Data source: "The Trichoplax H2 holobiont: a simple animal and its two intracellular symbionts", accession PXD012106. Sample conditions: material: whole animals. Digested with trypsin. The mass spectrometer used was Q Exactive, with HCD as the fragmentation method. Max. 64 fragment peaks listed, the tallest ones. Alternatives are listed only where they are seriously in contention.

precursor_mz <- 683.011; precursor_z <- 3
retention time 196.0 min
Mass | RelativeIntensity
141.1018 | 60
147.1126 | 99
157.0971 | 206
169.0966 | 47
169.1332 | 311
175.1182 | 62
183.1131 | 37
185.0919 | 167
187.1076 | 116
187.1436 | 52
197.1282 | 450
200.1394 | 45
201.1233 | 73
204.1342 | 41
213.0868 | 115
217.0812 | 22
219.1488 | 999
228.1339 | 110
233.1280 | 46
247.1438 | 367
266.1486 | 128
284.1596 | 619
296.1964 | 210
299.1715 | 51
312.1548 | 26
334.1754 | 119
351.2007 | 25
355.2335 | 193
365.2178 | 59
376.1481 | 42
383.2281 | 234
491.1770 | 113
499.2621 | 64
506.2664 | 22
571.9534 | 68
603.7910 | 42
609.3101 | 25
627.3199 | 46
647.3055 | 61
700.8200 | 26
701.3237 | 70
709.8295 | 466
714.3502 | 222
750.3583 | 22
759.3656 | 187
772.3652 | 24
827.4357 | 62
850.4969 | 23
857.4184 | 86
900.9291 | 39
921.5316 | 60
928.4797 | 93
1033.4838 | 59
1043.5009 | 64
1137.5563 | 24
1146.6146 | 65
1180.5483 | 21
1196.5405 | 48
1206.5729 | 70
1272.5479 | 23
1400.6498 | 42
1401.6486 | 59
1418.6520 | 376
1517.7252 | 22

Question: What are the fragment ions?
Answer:
147.11	y1
499.26	y4
627.32	y5
714.35	y6
827.44	y7
928.48	y8
1043.50	y9
1206.57	y10
603.79	y10++
1418.65	y12
709.83	y12++
1517.73	y13
759.37	y13++
857.42	y15++
571.95	y15+++
247.14	b2
334.18	b3
609.31	y5-H2O
1400.65	y12-H2O
700.82	y12-H2O++
750.36	y13-H2O++
219.15	a2
157.10	internal-SP-CO
169.10	internal-VS-H2O
169.13	internal-PV-CO
183.11	internal-LS-H2O
185.09	internal-SP
187.11	internal-VS
197.13	internal-PV
201.12	internal-LS
213.09	internal-PD
217.08	internal-DT
266.15	internal-VSP-H2O
284.16	internal-VSP
296.20	internal-PVV
312.15	internal-VPD
376.15	internal-PDY
383.23	internal-VSPV
491.18	internal-PDYD
1401.65	y12-H2O 13C

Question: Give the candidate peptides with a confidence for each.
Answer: FVSPVVPDYDTLSQSQHK
ID confidence: firm, 99%